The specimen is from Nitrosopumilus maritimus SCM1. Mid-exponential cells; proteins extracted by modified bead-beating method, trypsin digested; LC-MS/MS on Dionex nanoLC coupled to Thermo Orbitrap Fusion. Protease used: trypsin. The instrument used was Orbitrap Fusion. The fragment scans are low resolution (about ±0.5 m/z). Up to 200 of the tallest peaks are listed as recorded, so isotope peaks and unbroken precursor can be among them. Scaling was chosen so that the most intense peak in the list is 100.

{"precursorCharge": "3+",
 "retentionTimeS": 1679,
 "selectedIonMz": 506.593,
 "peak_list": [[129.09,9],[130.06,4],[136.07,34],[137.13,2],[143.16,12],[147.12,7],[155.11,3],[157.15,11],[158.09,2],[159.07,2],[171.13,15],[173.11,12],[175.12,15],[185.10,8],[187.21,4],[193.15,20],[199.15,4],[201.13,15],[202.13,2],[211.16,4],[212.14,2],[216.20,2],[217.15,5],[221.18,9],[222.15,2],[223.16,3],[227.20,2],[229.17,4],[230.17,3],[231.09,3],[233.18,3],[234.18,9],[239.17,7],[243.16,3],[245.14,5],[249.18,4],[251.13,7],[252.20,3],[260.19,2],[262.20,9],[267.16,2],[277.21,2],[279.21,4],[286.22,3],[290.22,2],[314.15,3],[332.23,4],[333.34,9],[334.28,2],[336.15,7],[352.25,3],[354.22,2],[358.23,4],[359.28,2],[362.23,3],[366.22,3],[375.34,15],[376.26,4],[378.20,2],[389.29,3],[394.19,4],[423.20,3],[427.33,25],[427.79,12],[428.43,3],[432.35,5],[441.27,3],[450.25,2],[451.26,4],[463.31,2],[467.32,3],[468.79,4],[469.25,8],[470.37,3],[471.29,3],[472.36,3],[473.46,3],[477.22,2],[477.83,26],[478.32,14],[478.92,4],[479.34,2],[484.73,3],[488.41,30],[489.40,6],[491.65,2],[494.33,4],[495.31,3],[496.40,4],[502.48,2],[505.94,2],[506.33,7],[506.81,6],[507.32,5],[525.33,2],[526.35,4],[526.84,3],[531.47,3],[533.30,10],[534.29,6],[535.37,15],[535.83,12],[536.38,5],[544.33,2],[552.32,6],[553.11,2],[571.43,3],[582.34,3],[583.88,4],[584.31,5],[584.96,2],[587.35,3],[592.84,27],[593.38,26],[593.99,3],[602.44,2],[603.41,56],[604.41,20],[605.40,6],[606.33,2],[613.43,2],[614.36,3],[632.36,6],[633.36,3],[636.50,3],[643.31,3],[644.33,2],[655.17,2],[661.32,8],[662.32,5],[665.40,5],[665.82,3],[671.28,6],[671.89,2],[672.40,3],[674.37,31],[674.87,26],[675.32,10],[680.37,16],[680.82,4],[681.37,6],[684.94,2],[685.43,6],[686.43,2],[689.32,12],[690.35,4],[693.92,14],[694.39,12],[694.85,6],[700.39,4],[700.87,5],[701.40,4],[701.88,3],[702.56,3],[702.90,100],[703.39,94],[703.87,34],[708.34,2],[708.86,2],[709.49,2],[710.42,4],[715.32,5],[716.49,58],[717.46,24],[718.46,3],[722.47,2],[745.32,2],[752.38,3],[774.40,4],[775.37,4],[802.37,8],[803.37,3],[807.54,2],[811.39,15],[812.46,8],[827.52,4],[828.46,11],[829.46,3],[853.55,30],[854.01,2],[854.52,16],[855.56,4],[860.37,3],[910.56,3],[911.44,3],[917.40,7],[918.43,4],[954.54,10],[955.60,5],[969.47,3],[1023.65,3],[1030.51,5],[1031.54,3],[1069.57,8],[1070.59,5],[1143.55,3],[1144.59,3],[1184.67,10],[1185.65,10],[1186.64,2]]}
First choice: IGYDDTHIDILSR (confidence 99%)
Modified residues: none; Formula: C66H104N18O23; Theoretical neutral mass: 1516.7522 Da; Share of listed intensity explained: 41%; Bonds covered: 12 of 12; Source protein: SMC domain protein (Nmar_1245, A9A1G2); Precursor neutral mass: 1516.757 Da
Interpreted peaks:
* 175.12 = y1 +R
* 262.20 = y2 +S
* 375.34 = y3 +L
* 488.41 = y4 +I
* 603.41 = y5 +D
* 716.49 = y6 +I
* 853.55 = y7 +H
* 427.33 = y7++
* 954.54 = y8 +T
* 477.83 = y8++
* 1069.57 = y9 +D
* 535.37 = y9++
* 1184.67 = y10 +D
* 592.84 = y10++
* 674.37 = y11++ +Y
* 702.90 = y12++ +G
* 171.13 = b2 +IG
* 333.34 = b6++
* 802.37 = b7 +H
* 1030.51 = b9 +ID
* 1143.55 = b10 +I
* 157.15 = y1-H2O
* 693.92 = y12-H2O++
* 143.16 = a2
* 136.07 = Y immonium
* 376.26 = y3 iso1
* 489.40 = y4 iso1
* 604.41 = y5 iso1
* 717.46 = y6 iso1
* 803.37 = b7 iso1
* 955.60 = y8 iso1
* 1031.54 = b9 iso1
* 1070.59 = y9 iso1